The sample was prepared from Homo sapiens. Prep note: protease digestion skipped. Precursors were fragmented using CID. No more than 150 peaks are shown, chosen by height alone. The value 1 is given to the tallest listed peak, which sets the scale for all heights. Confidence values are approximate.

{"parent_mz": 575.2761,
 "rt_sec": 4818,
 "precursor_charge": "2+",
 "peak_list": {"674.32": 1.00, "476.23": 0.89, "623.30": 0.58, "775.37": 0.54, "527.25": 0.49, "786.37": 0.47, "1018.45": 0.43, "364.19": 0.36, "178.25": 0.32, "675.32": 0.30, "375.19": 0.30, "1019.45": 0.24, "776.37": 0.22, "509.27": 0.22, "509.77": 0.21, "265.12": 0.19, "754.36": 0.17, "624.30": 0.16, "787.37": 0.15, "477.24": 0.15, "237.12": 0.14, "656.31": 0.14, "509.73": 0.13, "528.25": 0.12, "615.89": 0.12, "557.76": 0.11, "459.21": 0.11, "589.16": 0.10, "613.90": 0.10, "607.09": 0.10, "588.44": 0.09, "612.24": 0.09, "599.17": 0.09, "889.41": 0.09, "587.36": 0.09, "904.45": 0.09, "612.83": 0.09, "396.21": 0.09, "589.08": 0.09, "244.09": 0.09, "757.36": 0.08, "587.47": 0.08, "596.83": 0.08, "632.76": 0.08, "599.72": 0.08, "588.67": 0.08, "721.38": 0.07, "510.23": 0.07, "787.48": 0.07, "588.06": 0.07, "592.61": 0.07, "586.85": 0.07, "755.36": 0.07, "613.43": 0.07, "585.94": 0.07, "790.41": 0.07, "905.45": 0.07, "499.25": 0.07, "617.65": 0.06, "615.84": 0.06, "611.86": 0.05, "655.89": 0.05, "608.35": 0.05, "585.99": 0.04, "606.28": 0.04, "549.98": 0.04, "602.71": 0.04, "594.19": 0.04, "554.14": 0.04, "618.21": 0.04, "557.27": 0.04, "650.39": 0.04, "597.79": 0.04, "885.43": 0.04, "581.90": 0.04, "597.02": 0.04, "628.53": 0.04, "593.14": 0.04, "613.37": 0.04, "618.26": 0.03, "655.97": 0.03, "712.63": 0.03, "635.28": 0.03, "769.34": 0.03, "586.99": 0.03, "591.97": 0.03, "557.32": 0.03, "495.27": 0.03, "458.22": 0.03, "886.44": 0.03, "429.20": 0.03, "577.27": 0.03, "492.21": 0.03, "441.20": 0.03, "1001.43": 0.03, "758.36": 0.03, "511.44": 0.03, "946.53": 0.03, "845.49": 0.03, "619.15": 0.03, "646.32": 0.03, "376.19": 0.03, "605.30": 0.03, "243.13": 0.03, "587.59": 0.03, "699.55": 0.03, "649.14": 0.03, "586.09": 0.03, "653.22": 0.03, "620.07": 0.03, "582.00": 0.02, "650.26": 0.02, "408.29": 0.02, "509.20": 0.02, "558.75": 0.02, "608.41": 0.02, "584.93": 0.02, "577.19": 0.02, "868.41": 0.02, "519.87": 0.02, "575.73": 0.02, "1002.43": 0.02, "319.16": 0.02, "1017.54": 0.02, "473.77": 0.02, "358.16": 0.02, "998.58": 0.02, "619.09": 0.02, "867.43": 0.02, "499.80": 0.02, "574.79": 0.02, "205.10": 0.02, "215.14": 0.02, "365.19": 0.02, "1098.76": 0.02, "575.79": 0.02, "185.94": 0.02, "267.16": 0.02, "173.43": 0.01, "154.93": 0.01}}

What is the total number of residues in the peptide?
It has 9 residues.

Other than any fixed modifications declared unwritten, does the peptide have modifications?
No modifications to list.

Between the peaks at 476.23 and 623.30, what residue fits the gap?
Subtraction gives 147.07, which matches the residue mass of phenylalanine (F) (147.07).

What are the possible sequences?
TYVYFTNEL
P(correct): 99%

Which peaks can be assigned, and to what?
237.12 a2; 243.13 y2-18; 244.09 int NE; 265.12 b2; 358.16 y3-17; 364.19 b3; 365.19 b3+i; 375.19 y3; 376.19 y3+i; 458.22 y4-18; 459.21 y4-17; 476.23 y4; 477.24 y4+i; 492.21 int FTNE; 499.25 a4; 527.25 b4; 528.25 b4+i; 605.30 y5-18; 606.28 y5-17; 623.30 y5; 624.30 y5+i; 646.32 a5; 656.31 b5-18; 674.32 b5; 675.32 b5+i; 757.36 b6-18; 758.36 b6-18+i; 769.34 y6-17; 775.37 b6; 776.37 b6+i; 786.37 y6; 787.37 y6+i; 867.43 y7-18; 868.41 y7-17; 885.43 y7; 886.44 y7+i; 889.41 b7; 1001.43 b8-17; 1002.43 b8-17+i; 1018.45 b8; 1019.45 b8+i